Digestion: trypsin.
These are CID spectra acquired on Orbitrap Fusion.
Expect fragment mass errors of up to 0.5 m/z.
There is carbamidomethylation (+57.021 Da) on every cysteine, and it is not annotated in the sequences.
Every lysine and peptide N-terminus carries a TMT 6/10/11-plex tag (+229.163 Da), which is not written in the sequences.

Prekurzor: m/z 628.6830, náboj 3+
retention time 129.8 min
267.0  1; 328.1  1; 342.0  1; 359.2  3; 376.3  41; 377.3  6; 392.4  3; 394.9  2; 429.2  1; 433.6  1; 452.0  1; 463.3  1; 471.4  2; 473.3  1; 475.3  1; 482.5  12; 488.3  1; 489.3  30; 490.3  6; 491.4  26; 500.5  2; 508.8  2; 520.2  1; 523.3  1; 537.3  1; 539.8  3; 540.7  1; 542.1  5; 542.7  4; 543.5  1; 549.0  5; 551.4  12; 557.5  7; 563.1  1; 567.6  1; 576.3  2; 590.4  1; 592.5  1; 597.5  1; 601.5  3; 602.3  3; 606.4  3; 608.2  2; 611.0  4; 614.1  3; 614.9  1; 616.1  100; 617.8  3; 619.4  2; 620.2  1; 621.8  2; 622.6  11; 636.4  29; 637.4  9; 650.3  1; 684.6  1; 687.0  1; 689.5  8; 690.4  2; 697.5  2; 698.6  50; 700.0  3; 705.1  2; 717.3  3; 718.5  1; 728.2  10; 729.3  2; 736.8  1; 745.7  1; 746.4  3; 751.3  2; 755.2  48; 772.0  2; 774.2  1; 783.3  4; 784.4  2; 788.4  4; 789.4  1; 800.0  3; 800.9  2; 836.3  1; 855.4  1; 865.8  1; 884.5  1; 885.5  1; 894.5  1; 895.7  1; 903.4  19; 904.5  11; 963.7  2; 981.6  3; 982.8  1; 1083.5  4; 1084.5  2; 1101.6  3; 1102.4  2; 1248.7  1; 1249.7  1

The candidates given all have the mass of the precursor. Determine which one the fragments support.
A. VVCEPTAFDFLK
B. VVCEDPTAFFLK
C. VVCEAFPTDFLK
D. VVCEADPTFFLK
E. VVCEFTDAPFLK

D, sequence VVCEADPTFFLK. Matched ions (b and y): 7 for A, 9 for B, 10 for C, 15 for D and 6 for E.

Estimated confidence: confident
Fragment assignments: 376.3 y1+; 377.3 y1+ isotope; 392.4 y4++; 482.5 y6-H2O++; 489.3 y2+; 490.3 y2+ isotope; 491.4 y6++; 539.8 y7-H2O++; 549.0 y7++; 551.4 b8++; 616.1 b9-H2O++; 622.6 precursor-H2O+++; 636.4 y3+; 637.4 y3+ isotope; 689.5 b10-H2O++; 698.6 b10++; 717.3 b4+; 718.5 b4+ isotope; 755.2 b11++; 783.3 y4+; 784.4 y4+ isotope; 788.4 b5+; 789.4 b5+ isotope; 903.4 b6+; 904.5 b6+ isotope; 981.6 y6+; 982.8 y6+ isotope; 1083.5 b8-H2O+; 1084.5 b8-H2O+ isotope; 1101.6 b8+; 1102.4 b8+ isotope